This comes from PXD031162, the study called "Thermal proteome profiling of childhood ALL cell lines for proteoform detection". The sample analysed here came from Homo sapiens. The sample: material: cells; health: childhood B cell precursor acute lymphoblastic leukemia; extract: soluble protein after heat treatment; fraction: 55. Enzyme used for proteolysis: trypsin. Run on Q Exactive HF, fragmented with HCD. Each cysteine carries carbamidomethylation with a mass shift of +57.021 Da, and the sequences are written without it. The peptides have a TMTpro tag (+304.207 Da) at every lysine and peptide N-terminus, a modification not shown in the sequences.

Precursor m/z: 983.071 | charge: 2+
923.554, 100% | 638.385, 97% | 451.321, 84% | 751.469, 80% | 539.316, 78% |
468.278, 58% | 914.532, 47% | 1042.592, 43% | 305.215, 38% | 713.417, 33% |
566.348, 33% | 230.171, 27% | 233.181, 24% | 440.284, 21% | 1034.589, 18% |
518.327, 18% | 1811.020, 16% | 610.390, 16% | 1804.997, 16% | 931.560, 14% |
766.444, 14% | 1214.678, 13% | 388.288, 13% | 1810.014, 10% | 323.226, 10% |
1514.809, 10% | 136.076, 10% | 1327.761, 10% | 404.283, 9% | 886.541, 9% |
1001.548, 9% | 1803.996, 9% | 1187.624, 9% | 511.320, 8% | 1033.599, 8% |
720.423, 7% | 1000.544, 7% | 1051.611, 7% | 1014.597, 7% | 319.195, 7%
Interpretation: YAVLYQPLFDK
P(correct): 99%
Chemical formula: C83[13C]14H147N15[15N]4O23
Share of listed intensity explained: 78%
Backbone bonds with an ion: 9 of 10
From protein: Nucleosome assembly protein 1-like 1 (NAP1L1, P55209)
Position in protein: 106-116
Residues the ladder does not order: P7-L8
Explained peaks:
mz,ion
923.55,y5
638.39,b3
451.32,y1
751.47,b4
539.32,b2
468.28,b1
914.53,b5
1042.59,b6
305.22,whole tag
713.42,y3
566.35,y2
440.28,a1
1034.59,y6-NH3
610.39,a3
1214.68,y7
136.08,imm Y
1327.76,y8
886.54,a5
511.32,a2
1033.60,y6-H2O
1051.61,y6
1014.60,a6